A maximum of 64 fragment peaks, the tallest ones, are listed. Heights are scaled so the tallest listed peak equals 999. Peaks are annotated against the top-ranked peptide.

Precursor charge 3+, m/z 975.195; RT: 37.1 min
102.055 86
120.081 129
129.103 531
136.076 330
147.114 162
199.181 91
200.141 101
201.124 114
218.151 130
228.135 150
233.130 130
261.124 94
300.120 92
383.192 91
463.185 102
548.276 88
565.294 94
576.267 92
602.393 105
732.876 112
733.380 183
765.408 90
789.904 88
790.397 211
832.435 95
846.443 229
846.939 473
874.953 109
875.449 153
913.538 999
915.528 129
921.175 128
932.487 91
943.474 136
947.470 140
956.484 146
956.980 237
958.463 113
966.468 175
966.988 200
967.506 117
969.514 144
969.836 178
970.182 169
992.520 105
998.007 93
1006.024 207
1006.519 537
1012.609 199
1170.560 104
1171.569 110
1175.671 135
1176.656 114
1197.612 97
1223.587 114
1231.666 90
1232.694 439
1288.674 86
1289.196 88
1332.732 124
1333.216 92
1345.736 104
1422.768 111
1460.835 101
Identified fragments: [(147.114, "y1 +K"), (218.151, "y2 +A"), (602.393, "y6"), (913.538, "y9 +PVD"), (1012.609, "y10 +V"), (1175.671, "y11 +Y"), (1232.694, "y12 +G"), (915.528, "y17 2+"), (261.124, "b2 +YP"), (463.185, "b4 +SD"), (576.267, "b5 +L"), (732.876, "b12 2+"), (789.904, "b13 2+ +N"), (846.443, "b14 2+ +I"), (874.953, "b15 2+ +G"), (956.484, "b16 2+ +Y"), (1006.024, "b17 2+ +V"), (129.103, "y1-H2O"), (200.141, "y2-H2O"), (201.124, "y2-NH3"), (947.470, "b16-H2O 2+"), (233.130, "a2"), (548.276, "a5"), (969.514, "precursor-NH3 3+"), (228.135, "internal LN"), (300.120, "internal PSD"), (383.192, "internal PVDA"), (102.055, "immonium E"), (120.081, "immonium F"), (136.076, "immonium Y"), (733.380, "b12 2+ isotope"), (875.449, "b15 2+ isotope"), (956.980, "b16 2+ isotope")]
Candidate peptides:
1) YPSDLNEKFEKLNIGYVPVDALSIAK [99%]
Mods: none; Molecular formula: C135H211N31O41; Calculated mass: 2922.5379 Da; Backbone bonds with an ion: 13 of 25; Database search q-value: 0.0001; Source protein: Indolepyruvate oxidoreductase subunit beta 2 (iorB2, Q6LZB5); Protein positions: 109-134; Protein's organism: Methanococcus maripaludis

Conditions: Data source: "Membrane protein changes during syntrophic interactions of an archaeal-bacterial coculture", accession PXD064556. Organisms in this study: Nitratidesulfovibrio vulgaris str. Hildenborough and Methanococcus maripaludis S2. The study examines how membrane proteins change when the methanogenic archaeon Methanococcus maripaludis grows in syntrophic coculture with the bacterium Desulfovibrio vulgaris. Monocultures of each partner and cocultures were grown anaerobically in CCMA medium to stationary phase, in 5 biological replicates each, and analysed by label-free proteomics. The sample: treatment: monoculture; material: whole cells; medium: CCMA medium, anaerobic, 37 °C; time: stationary phase. The proteins were cleaved with trypsin. Fragment spectra were generated by HCD and measured on Orbitrap Exploris 480.